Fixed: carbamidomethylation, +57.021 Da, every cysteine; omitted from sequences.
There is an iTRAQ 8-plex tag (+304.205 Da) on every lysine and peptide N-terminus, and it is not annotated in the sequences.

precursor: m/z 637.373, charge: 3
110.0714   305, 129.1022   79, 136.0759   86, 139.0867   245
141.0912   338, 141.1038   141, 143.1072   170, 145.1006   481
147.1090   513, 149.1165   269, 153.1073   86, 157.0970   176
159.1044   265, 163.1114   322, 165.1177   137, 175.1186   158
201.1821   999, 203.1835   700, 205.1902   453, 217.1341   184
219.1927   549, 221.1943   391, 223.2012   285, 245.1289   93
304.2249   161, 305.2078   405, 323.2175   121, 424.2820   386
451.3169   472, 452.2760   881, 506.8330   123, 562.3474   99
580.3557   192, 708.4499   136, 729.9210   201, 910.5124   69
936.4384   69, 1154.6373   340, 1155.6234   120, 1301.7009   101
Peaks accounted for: 451.3169 (y1 +K), 580.3557 (y2 +E), 506.8330 (y3++ +K), 729.9210 (y7++), 452.2760 (b1 +F), 562.3474 (y2-H2O), 424.2820 (a1)
Sequence: FPFSDKEK
ID confidence: 0.98
Mods: only the fixed ones
Formula: C68[13C]21H140N19[15N]3O23
Share of listed intensity explained: 21%
Bonds covered: 4 of 7
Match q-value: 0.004
Protein match: Inositol 1,4,5-trisphosphate receptor (ITPR1, A0A452F520)
Precursor neutral mass: 1909.097 Da
Order not fixed by the main ion series: P2-D5

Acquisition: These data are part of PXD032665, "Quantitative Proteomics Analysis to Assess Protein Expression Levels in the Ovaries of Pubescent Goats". The sample under study is from Capra hircus. Recorded for this sample: strain: Anhui white goat; material: ovary; itraq mix: prepubertal and pubertal ovaries. The protein sample was treated with trypsin for digestion. MS used: Q Exactive HF.